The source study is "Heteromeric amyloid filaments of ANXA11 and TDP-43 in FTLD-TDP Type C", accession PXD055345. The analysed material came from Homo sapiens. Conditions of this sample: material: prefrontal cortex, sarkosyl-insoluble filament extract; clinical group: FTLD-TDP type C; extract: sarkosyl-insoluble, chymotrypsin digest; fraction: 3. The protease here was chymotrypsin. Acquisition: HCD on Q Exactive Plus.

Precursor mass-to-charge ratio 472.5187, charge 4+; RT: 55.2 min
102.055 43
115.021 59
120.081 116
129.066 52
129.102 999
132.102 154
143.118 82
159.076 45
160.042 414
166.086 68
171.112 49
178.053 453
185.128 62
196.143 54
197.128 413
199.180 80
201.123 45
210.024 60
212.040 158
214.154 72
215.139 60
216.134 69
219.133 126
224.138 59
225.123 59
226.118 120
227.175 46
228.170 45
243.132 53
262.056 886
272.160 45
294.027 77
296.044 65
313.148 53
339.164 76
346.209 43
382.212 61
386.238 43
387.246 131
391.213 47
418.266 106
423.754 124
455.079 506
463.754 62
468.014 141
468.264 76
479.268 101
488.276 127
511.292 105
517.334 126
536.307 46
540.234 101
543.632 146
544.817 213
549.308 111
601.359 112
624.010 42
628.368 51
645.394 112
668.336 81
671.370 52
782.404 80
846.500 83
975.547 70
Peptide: QLNSDKIIESNKVKASL
How sure: confident
Modified residues: none
Formula: C81H143N23O28
Share of listed intensity explained: 29%
Cleavages seen: 10 of 16
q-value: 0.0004
Protein match: Alpha-methylacyl-CoA racemase (AMACR, Q9UHK6)
Position in protein: 366-382
Protein's organism: Homo sapiens
Annotated peaks: 102.055 [imm. E] | 132.102 [y1] | 201.123 [y2-H2O] | 214.154 [a2] | 219.133 [y2] | 224.138 [b2-H2O] | 225.123 [b2-NH3] | 272.160 [y3-H2O] | 339.164 [b3-NH3] | 386.238 [internal VKAS] | 391.213 [b7-H2O++] | 418.266 [y4] | 423.754 [y8++] | 468.014 [prec-H2O++++] | 468.264 [prec-NH3++++] | 479.268 [y9-H2O++] | 488.276 [y9++] | 511.292 [y14+++] | 517.334 [y5] | 536.307 [y10-NH3++] | 544.817 [y10++] | 549.308 [y15+++] | 601.359 [y11++] | 668.336 [b6-H2O] | 782.404 [b7-NH3] | 846.500 [y8] | 975.547 [y9]